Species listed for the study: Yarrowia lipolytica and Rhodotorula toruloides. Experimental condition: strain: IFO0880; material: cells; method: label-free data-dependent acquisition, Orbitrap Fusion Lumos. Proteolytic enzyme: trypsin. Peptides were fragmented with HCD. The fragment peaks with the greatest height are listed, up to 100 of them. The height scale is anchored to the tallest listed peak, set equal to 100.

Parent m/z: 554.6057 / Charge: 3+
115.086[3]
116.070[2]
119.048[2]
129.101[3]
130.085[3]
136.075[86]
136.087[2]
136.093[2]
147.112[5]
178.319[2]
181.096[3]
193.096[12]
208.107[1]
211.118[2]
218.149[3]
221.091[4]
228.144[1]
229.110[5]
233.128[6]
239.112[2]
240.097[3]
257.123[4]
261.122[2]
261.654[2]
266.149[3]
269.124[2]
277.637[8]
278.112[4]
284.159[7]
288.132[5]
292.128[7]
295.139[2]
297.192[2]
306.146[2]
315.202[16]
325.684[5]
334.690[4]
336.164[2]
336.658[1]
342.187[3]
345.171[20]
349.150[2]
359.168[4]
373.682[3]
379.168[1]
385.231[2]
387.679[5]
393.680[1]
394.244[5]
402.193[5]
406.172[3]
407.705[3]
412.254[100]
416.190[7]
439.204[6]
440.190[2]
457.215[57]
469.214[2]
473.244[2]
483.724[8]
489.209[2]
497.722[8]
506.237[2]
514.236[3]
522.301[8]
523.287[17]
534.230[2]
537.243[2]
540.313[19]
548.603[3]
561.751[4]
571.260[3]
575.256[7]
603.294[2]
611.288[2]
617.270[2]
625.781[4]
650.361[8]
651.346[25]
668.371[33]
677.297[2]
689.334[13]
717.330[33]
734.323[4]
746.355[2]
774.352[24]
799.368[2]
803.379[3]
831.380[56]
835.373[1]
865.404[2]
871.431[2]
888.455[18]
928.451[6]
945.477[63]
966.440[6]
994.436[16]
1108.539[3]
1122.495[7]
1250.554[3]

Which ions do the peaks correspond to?
147.112,y1 +K
218.149,y2 +A
315.202,y3 +P
412.254,y4 +P
540.313,y5 +Q
668.371,y6 +Q
334.690,y6++
888.455,y8 +GY
945.477,y9 +G
473.244,y9++
1108.539,y10 +Y
603.294,y11++ +P
228.144,b2 +AR
342.187,b3 +N
457.215,b4 +D
229.110,b4++
277.637,b5++ +P
717.330,b6 +Y
359.168,b6++
774.352,b7 +G
387.679,b7++
831.380,b8 +G
416.190,b8++
994.436,b9 +Y
497.722,b9++
1122.495,b10 +Q
561.751,b10++
1250.554,b11 +Q
625.781,b11++
129.101,y1-H2O
130.085,y1-NH3
297.192,y3-H2O
394.244,y4-H2O
523.287,y5-NH3
651.346,y6-NH3
407.705,y7-NH3++
871.431,y8-NH3
928.451,y9-NH3
211.118,b2-NH3
439.204,b4-H2O
440.190,b4-NH3
537.243,b5-NH3
269.124,b5-NH3++
379.168,b7-NH3++
489.209,b9-NH3++
617.270,b11-NH3++
689.334,a6
746.355,a7
803.379,a8
966.440,a9
548.603,prec-H2O+++
193.096,YG-CO internal
221.091,YG internal
233.128,PY-CO internal
257.123,QQ internal
261.122,PY internal
266.149,PPA internal
278.112,YGG internal
292.128,YQ internal
349.150,GYQ internal
406.172,GGYQ internal
136.075,imm. Y

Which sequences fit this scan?
ARNDPYGGYQQPPAK
Match probability: 99%
Other contenders: none found

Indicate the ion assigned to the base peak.
Ion y4 is the peak at m/z 412.254: the last 4 residues (PPAK), charge 1+.

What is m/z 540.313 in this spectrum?
The ion at m/z 540.313 is y5, corresponding to the last 5 residues (QPPAK), charge 1+.

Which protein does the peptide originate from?
Protein kinase-like domain-containing protein (FGENESH: predicted gene_8.143, A0A0K3CIG7, Rhodotorula toruloides), residues 75 to 89.

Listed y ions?
y1, y2, y3, y4, y5, y6, y8, y9, y10 and y11.